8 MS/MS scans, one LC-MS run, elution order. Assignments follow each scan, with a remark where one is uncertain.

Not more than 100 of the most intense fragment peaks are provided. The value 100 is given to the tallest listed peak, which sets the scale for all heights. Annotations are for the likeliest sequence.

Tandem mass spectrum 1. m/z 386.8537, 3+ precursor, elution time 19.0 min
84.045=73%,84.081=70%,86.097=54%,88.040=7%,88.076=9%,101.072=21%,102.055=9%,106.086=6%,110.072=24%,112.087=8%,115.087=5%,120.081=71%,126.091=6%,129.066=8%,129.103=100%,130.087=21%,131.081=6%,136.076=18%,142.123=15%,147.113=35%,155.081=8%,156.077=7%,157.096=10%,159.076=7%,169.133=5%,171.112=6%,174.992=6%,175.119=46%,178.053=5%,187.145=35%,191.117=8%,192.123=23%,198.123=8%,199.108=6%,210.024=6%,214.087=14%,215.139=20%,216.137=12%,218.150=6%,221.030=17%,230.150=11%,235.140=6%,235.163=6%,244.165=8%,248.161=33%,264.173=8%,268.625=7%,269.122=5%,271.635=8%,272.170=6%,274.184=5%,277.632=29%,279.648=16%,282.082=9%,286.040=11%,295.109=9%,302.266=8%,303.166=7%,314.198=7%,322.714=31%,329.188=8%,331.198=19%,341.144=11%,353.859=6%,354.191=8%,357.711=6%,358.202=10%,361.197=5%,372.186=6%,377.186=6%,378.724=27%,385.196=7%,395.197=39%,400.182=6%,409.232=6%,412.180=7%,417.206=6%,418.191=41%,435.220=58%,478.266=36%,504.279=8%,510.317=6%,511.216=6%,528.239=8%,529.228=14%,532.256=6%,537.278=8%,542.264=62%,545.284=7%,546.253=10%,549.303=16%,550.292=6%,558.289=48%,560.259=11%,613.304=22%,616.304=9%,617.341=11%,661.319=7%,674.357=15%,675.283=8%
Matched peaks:
imm Q-NH3	84.05
imm K-NH3	84.08
imm D	88.04
imm Q	101.07
imm F	120.08
y(1)-H2O	129.10
y(1)-NH3	130.09
y(1)	147.11
b(2)-H2O	198.12
b(2)-NH3	199.11
b(2)	216.14
y(2)-H2O	230.15
y(2)	248.16
y(4)(2+)	271.64
b(3)	303.17
y(3)-CH4SO	331.20
y(3)-H2O	377.19
y(3)	395.20
b(4)-H2O	400.18
b(4)	418.19
y(4)-CH4SO	478.27
b(5)-H2O	528.24
b(5)-NH3	529.23
y(4)	542.26
b(5)	546.25
y(5)-CH4SO	549.30
y(5)	613.30
Hits:
1. KSSDQAFM[Oxidation]TK (firm, 99%)
Mass error: +0.5 ppm; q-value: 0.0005; From protein: Extrinsic protein in photosystem II (Esi_0099_0089, D8LUC2); Precursor neutral mass: 1157.539 Da; Order taken from the database: K1-S2

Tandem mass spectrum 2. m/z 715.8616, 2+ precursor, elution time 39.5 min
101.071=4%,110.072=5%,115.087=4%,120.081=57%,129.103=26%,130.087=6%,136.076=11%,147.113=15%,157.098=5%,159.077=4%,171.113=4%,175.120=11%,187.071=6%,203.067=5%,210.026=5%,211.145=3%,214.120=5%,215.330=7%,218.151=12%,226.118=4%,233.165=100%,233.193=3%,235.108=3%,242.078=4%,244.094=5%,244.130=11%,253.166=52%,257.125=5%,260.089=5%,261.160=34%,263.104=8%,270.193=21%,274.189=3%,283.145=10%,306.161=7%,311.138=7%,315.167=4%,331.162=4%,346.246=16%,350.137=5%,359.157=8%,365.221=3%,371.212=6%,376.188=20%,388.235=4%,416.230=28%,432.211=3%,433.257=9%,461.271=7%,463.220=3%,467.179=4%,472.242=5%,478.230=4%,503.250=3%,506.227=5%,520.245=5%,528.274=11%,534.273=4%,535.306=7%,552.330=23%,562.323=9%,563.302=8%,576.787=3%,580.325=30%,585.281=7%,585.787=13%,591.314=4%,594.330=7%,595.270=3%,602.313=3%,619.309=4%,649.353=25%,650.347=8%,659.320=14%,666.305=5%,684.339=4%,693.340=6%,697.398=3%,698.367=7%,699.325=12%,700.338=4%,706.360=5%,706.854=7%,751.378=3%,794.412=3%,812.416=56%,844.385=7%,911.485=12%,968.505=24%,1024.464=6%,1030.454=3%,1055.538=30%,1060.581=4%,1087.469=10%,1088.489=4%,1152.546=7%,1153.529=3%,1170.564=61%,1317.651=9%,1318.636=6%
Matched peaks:
imm F	120.08
y(1)-H2O	129.10
y(1)-NH3	130.09
imm Y	136.08
y(1)	147.11
internal GV	157.10
internal N[Deamidated]S	203.07
y(2)	218.15
a(2)	233.17
internal FN[Deamidated]-CO	235.11
internal N[Deamidated]SG-H2O	242.08
internal DK	244.13
internal N[Deamidated]SG	260.09
b(2)	261.16
internal FN[Deamidated]	263.10
internal DKA	315.17
y(3)	346.25
internal FN[Deamidated]S	350.14
b(3)-NH3	359.16
b(3)	376.19
internal STDK	432.21
y(4)	461.27
b(4)	463.22
internal YSTD	467.18
b(5)	520.25
y(10)(2+)	528.27
y(5)	562.32
y(11)-H2O(2+)	576.79
y(11)(2+)	585.79
a(6)	591.31
b(6)	619.31
y(6)	649.35
y(12)(2+)	659.32
parent-H2O(2+)	706.85
y(7)-H2O	794.41
y(7)	812.42
y(8)	911.49
y(9)	968.51
y(10)	1055.54
y(11)-H2O	1152.55
y(11)-NH3	1153.53
y(11)	1170.56
Hits:
1. LFN[Deamidated]SGVYSTDKAK (firm, 99%)
Mass error: -0.2 ppm; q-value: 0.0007; From protein: Imm downregulated 23 (Esi_0085_0010, D7G7Q2); Precursor neutral mass: 1429.709 Da; Order taken from the database: none

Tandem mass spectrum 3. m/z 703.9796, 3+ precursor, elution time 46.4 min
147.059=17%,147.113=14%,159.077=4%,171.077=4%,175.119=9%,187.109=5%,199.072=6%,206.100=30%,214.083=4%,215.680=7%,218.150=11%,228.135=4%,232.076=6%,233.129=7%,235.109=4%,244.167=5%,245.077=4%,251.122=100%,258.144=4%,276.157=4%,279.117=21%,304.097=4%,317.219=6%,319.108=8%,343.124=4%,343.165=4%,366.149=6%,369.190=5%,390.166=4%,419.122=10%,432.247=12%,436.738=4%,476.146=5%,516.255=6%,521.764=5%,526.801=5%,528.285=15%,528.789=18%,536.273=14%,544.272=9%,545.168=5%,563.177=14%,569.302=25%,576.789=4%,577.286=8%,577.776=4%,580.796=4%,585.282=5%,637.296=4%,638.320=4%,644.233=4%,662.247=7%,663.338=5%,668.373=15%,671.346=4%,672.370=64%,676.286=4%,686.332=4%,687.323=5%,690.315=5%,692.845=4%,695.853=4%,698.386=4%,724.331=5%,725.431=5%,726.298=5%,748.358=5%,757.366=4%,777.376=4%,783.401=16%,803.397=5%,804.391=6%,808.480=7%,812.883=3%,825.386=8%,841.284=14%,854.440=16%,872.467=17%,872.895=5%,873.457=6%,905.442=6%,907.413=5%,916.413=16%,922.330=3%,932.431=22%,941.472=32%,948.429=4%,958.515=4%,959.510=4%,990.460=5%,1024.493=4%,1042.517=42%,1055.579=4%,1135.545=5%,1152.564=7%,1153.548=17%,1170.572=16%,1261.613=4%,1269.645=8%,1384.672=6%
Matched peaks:
y(1)	147.11
internal SA	159.08
y(2)	218.15
internal VQ	228.14
internal GC[Propionamide]	232.08
internal FS	235.11
internal ED	245.08
a(2)	251.12
b(2)	279.12
internal C[Propionamide]E	304.10
y(3)	317.22
internal SGC[Propionamide]	319.11
b(3)	366.15
internal C[Propionamide]ED	419.12
y(4)	432.25
internal GC[Propionamide]ED	476.15
y(10)(2+)	521.76
y(5)	569.30
y(11)-H2O(2+)	576.79
y(6)	668.37
y(13)(2+)	692.85
y(14)-H2O(2+)	748.36
y(14)(2+)	757.37
y(7)	783.40
b(7)	841.28
y(8)	854.44
y(16)(2+)	872.90
y(17)-H2O(2+)	907.41
y(17)(2+)	916.41
y(9)	941.47
y(10)	1042.52
y(11)-H2O	1152.56
y(11)-NH3	1153.55
y(11)	1170.57
y(12)	1269.65
y(13)	1384.67
Hits:
1. MFSGC[Propionamide]EDVQTSADVHDVAK (fair, 70%)
Precursor neutral mass: 2108.917 Da

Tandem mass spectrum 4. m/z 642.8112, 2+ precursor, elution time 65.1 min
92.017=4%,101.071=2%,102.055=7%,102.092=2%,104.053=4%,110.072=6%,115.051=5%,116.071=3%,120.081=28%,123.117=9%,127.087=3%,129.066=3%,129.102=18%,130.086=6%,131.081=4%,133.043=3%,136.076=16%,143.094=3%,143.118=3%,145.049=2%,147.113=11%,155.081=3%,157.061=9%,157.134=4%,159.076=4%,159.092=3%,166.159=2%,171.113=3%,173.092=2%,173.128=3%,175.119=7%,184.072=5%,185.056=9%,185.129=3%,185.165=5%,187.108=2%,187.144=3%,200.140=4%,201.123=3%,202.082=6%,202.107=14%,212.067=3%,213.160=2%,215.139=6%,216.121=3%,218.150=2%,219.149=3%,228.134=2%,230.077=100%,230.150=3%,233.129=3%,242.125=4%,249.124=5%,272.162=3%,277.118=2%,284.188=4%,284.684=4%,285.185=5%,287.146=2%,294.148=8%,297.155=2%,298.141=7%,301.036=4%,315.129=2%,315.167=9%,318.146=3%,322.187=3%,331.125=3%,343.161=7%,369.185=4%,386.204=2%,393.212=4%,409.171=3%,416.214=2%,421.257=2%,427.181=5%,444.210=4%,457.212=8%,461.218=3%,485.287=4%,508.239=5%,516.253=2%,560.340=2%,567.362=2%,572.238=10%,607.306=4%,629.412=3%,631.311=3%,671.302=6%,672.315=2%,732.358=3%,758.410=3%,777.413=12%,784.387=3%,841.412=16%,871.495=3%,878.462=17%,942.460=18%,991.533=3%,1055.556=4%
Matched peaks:
imm M	104.05
y(1)-H2O	129.10
y(1)-NH3	130.09
internal TG-CO	131.08
imm Y	136.08
internal GL-CO	143.12
y(1)	147.11
internal TG	159.08
internal GL	171.11
internal LV-CO	185.17
internal IT-CO	187.14
a(2)	202.08
b(2)-H2O	212.07
internal LV	213.16
internal IT	215.14
b(2)	230.08
y(2)-CH4SO	230.15
internal ITG	272.16
y(2)-NH3	277.12
y(2)	294.15
a(3)	315.17
b(3)	343.16
y(3)-CH4SO	393.21
a(4)	416.21
b(4)-NH3	427.18
b(4)	444.21
y(3)	457.21
y(4)-CH4SO	508.24
y(4)	572.24
y(5)-CH4SO	607.31
y(5)	671.30
y(7)-CH4SO	777.41
y(6)	784.39
y(7)	841.41
y(8)-CH4SO	878.46
y(8)	942.46
Hits:
1. NN[Deamidated]ITGLVDYM[Oxidation]K (fair, 75%)
2. N[Deamidated]NITGLVDYM[Oxidation]K (speculative, 25%)
The peaks do not settle the modification site.
From protein: Photosystem II extrinsic protein V (psbV, D1J771); Precursor neutral mass: 1283.608 Da

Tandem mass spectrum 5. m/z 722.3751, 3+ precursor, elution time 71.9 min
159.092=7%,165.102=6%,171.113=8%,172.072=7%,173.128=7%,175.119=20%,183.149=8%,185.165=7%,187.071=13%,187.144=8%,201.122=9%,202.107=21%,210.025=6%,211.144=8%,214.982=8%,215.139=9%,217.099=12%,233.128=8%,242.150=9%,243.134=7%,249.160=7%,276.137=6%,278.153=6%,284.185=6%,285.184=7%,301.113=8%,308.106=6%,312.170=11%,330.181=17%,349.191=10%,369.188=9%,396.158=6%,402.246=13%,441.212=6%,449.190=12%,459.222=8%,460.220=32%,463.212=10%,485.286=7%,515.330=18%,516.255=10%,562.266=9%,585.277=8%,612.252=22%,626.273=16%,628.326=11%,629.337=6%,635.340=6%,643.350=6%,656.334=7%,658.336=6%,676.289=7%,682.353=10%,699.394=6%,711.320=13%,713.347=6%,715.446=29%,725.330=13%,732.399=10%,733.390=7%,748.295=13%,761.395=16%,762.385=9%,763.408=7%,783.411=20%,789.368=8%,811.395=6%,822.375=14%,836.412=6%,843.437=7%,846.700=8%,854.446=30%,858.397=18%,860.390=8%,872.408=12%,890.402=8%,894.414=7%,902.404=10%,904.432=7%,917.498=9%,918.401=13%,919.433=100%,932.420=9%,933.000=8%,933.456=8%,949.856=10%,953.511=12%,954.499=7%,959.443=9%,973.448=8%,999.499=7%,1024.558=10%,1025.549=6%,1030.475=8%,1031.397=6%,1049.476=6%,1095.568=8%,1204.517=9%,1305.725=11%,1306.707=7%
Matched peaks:
b(3)	172.07
y(2)	278.15
b(4)	301.11
y(3)	349.19
b(15)(2+)	656.33
y(6)	682.35
b(17)-H2O(2+)	733.39
y(7)	783.41
y(8)	854.45
b(10)	860.39
y(19)(2+)	933.00
y(9)	953.51
y(10)	1024.56
y(11)	1095.57
y(13)	1305.73
Hits:
1. GGGEGGGLM[Oxidation]KPLAAVATSFVAMK (firm, 99%)
Mass error: +0.7 ppm; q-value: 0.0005; From protein: EF-hand domain-containing protein (Esi_0060_0090, D8LQT7); Precursor neutral mass: 2164.103 Da; Order taken from the database: G5-K10, P11-L12, S18-V20, M22-K23

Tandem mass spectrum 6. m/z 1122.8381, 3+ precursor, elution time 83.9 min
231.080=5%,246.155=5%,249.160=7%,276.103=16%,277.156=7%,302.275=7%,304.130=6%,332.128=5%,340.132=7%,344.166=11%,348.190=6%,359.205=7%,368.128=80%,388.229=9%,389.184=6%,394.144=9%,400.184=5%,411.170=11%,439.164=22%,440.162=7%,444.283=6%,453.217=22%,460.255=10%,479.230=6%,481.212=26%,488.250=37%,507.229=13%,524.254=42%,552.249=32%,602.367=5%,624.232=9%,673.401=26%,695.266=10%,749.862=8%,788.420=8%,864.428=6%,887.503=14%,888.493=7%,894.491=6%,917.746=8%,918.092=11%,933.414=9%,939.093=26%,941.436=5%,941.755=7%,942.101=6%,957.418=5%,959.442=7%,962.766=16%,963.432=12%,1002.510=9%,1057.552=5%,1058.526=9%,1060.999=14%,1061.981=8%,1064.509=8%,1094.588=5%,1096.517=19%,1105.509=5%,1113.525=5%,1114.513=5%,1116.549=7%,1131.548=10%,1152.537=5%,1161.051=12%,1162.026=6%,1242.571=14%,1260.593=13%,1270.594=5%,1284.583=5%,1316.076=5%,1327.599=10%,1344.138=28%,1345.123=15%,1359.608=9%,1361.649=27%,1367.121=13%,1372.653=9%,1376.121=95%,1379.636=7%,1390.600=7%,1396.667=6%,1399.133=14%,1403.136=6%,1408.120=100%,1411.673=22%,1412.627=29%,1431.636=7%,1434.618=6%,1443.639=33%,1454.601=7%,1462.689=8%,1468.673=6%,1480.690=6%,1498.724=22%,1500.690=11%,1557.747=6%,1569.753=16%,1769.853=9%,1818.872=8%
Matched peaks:
y(2)	246.16
b(3)-CH4SO	304.13
a(3)	340.13
internal YLA	348.19
b(3)	368.13
y(4)	388.23
internal AGFM[Dioxidation]	439.16
a(4)	453.22
b(4)	481.21
b(5)-CH4SO	488.25
a(5)	524.25
b(5)	552.25
y(6)	602.37
y(7)	673.40
y(14)(2+)	749.86
y(8)	788.42
y(9)	887.50
y(10)	1002.51
y(11)	1131.55
y(12)	1260.59
y(24)(2+)	1316.08
y(25)(2+)	1359.61
y(13)	1361.65
y(26)-H2O(2+)	1399.13
y(26)(2+)	1408.12
b(13)	1434.62
y(27)(2+)	1443.64
y(14)-H2O	1480.69
y(14)	1498.72
y(15)	1569.75
y(17)	1769.85
Hits:
1. GM[Oxidation]YLAPSMYEAGFM[Dioxidation]SLAHTEEDVDATIAAAR (tentative, 55%)
2. GM[Oxidation]YLAPSM[Dioxidation]YEAGFMSLAHTEEDVDATIAAAR (speculative, 30%)
The peaks do not settle the modification site.
From protein: glutamate-1-semialdehyde 2,1-aminomutase (GSA, D7G5Q0); Precursor neutral mass: 3365.492 Da

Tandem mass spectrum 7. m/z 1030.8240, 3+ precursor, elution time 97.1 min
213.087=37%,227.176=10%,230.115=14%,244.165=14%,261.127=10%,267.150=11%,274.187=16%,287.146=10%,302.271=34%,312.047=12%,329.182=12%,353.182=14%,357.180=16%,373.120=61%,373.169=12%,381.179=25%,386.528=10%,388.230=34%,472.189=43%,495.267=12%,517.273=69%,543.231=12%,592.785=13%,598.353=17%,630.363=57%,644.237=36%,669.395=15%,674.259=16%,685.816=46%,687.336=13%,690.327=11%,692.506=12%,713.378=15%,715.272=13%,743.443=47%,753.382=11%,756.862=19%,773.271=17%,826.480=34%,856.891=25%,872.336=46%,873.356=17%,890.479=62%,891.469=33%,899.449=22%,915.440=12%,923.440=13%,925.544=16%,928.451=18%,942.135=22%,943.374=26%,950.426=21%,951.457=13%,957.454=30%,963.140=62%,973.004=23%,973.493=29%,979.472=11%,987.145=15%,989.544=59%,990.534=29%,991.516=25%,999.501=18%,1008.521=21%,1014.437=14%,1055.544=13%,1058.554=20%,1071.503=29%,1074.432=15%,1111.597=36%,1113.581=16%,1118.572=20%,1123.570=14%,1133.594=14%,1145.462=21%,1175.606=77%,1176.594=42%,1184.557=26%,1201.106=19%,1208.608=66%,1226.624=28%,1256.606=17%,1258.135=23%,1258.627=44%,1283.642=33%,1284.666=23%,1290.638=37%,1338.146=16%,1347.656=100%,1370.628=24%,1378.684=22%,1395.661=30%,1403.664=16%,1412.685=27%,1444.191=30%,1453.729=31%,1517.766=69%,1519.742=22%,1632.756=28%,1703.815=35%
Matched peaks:
y(2)	274.19
internal PDC[Carbamidomethyl]	373.12
y(3)	388.23
y(8)(2+)	495.27
y(4)	517.27
y(5)	630.36
internal PDC[Carbamidomethyl]VGD	644.24
b(6)	674.26
y(6)	743.44
y(7)-CH4SO	826.48
y(7)	890.48
y(8)-CH4SO	925.54
y(18)(2+)	973.00
y(8)	989.54
y(19)-H2O(2+)	999.50
y(19)(2+)	1008.52
b(10)	1074.43
y(21)-H2O(2+)	1113.58
y(9)	1118.57
b(11)	1145.46
y(10)	1175.61
y(23)(2+)	1208.61
y(24)(2+)	1258.14
y(24)(2+) isotope	1258.63
y(11)	1290.64
y(25)(2+)	1338.15
y(12)	1347.66
y(26)(2+)	1395.66
y(27)(2+)	1444.19
y(14)	1517.77
y(16)	1703.82
Hits:
1. MAPDC[Carbamidomethyl]VGDEVAKIADGLGDGEVM[Oxidation]LLENVR picked at isotope +1 (firm, 99%)
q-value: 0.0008; From protein: Phosphoglycerate kinase (Esi_0151_0005, D8LFP9); Precursor neutral mass: 3089.450 Da (M+1 peak); Order taken from the database: M1-A2, G7-V10, K12-I13, A14-D15, G16-L17, V28-R29

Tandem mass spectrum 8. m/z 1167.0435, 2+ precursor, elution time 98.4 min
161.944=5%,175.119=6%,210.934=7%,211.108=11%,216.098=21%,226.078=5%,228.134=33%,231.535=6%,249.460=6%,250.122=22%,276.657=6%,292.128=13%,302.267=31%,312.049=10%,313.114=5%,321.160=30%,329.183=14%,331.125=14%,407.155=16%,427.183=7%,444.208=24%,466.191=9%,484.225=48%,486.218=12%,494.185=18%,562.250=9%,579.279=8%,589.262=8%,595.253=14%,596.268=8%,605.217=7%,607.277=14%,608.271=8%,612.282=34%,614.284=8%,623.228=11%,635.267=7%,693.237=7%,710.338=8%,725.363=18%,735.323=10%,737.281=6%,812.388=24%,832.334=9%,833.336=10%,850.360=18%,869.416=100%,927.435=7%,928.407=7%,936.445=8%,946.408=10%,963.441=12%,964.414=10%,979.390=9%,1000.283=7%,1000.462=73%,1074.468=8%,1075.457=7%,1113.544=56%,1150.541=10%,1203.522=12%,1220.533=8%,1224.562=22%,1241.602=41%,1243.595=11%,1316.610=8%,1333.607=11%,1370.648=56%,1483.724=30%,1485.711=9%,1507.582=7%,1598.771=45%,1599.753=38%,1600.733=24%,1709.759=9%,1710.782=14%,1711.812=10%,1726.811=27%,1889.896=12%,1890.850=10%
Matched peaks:
b(2)-NH3	211.11
internal NT	216.10
b(2)	228.13
y(2)	250.12
internal YQ	292.13
internal NTD-H2O	313.11
y(3)	321.16
b(3)	329.18
internal NTD	331.13
internal DYQ	407.16
b(4)-NH3	427.18
b(4)	444.21
y(4)	484.23
internal QDLE	486.22
internal NTDY	494.19
a(5)	579.28
b(5)-H2O	589.26
y(5)-NH3	595.25
b(5)	607.28
y(5)	612.28
y(6)	725.36
b(6)	735.32
y(7)	812.39
b(7)-H2O	832.33
b(7)-NH3	833.34
b(7)	850.36
y(8)	869.42
y(16)-H2O(2+)	936.45
b(8)-NH3	946.41
b(8)	963.44
y(9)	1000.46
b(9)-H2O	1074.47
b(9)-NH3	1075.46
y(10)	1113.54
b(10)-NH3	1203.52
b(10)	1220.53
y(11)-NH3	1224.56
y(11)	1241.60
b(11)-NH3	1316.61
b(11)	1333.61
y(12)	1370.65
y(13)	1483.72
y(14)	1598.77
y(15)-NH3	1709.76
y(15)	1726.81
y(16)	1889.90
Hits:
1. INTDYQDLEQLMGSIQYACK (firm, 99%)
Mass error: +0.4 ppm; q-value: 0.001; From protein: fructose-bisphosphatase (FBP, D8LLS2); Precursor neutral mass: 2332.072 Da; Order taken from the database: I1-N2, C19-K20

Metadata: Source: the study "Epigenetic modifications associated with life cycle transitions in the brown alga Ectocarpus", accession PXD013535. Taxon: Ectocarpus siliculosus. Experimental condition: strain: Ec32; material: histones from isolated nuclei; extract: acid-extracted histones, SDS-PAGE gel band, protease digest. The protease here was trypsin. Fragmentation by HCD; spectra measured on Q Exactive HF-X.